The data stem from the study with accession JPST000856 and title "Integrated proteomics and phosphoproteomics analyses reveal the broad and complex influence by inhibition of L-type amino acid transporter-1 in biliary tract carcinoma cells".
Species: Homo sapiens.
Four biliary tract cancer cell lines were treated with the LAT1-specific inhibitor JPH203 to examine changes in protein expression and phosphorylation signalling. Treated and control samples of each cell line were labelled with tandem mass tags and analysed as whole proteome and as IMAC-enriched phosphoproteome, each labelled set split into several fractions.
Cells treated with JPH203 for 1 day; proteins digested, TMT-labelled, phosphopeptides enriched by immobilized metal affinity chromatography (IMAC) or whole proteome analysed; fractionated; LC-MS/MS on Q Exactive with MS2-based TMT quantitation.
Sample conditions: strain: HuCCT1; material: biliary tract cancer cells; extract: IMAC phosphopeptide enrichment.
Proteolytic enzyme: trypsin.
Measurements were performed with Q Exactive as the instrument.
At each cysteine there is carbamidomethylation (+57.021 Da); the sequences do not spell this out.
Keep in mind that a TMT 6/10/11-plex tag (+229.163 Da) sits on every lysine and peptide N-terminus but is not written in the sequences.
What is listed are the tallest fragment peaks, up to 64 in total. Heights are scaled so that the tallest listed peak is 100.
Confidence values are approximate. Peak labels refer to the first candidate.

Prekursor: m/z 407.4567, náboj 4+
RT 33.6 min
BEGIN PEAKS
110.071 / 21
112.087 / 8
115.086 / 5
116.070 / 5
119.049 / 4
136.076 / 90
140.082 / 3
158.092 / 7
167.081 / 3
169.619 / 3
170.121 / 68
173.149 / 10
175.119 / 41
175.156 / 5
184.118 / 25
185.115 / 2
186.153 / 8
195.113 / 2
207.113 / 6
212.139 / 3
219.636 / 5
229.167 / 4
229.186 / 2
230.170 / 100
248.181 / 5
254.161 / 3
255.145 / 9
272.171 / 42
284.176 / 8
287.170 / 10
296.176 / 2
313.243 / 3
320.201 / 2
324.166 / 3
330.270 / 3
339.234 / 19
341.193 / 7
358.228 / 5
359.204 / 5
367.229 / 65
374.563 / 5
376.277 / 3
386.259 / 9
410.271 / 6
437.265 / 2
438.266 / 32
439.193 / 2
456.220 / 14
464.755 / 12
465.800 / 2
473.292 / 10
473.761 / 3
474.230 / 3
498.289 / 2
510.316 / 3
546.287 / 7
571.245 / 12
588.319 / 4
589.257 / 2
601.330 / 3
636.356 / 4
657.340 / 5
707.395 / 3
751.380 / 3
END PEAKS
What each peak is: 175.119 (y1), 272.171 (y2), 367.229 (b1), 184.118 (b1++), 438.266 (b2), 219.636 (b2++), 601.330 (b3), 320.201 (b4+++), 158.092 (y1-NH3), 254.161 (y2-H2O), 255.145 (y2-NH3), 341.193 (y3-H3PO4), 456.220 (y4-H3PO4), 571.245 (y5-H3PO4), 464.755 (y6-H3PO4++), 546.287 (y7-H3PO4++), 339.234 (a1), 410.271 (a2), 473.292 (internal KD), 588.319 (internal KDD), 636.356 (internal YKD), 707.395 (internal AYKD), 751.380 (internal YKDD), 110.071 (Imm-H), 112.087 (Imm-R-NH3), 136.076 (Imm-Y), 230.170 (whole tag)
Best match: HAYKDDS(ph)PR
Certainty: almost certain
Mods: phosphorylation on S7
Formula: C62[13C]8H110N17[15N]2O23P
Calculated monoisotopic mass: 1625.7969 Da
Explained intensity: 72%
Cleavages seen: 6 of 8
From protein: A-kinase anchor protein 17A (AKAP17A, Q02040)
Position in protein: 627-635
Species: Homo sapiens
Neutral mass: 1625.798 Da